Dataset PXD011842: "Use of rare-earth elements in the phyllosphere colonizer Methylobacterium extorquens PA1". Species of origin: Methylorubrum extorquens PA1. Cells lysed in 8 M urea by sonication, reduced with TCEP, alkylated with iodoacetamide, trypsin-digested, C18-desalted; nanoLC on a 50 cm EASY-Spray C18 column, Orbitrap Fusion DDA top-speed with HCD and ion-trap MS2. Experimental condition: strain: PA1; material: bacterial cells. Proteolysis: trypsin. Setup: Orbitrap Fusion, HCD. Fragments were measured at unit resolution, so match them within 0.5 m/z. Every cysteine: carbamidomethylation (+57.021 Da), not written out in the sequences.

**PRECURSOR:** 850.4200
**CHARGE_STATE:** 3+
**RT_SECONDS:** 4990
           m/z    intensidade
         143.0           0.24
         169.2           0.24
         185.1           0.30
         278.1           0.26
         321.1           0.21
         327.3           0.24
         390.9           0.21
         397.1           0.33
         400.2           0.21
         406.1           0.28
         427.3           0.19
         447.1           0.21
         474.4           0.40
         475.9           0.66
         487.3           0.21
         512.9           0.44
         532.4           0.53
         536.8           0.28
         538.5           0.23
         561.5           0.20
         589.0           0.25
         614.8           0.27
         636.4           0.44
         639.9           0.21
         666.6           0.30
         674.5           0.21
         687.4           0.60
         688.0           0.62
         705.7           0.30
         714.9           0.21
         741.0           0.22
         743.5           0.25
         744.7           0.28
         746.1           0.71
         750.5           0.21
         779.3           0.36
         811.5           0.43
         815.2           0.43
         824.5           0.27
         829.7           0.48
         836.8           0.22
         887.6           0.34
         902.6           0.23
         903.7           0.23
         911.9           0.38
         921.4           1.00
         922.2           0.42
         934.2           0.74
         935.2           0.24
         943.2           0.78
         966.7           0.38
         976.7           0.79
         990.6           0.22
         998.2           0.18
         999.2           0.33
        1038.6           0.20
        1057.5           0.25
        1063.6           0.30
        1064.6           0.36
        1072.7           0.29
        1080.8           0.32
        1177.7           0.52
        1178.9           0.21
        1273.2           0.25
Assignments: 474.4 (y4), 561.5 (y5 +S), 674.5 (y6 +I), 811.5 (y7 +H), 406.1 (y7^2), 1057.5 (y9 +FV), 636.4 (y11^2 +DV), 750.5 (y13^2 +GK[Carbamyl]), 779.3 (y14^2 +G), 836.8 (y15^2 +D), 278.1 (b3 +GYG), 538.5 (b5 +FI), 639.9 (b12^2), 1038.6 (b19^2)
Potential peptides:
1) GYGFIQPDDGGK[Carbamyl]DVFVHISAVER (good)
Modifications: carbamylation on K12
Precursor error: +1.4 ppm
Intensity explained: 18%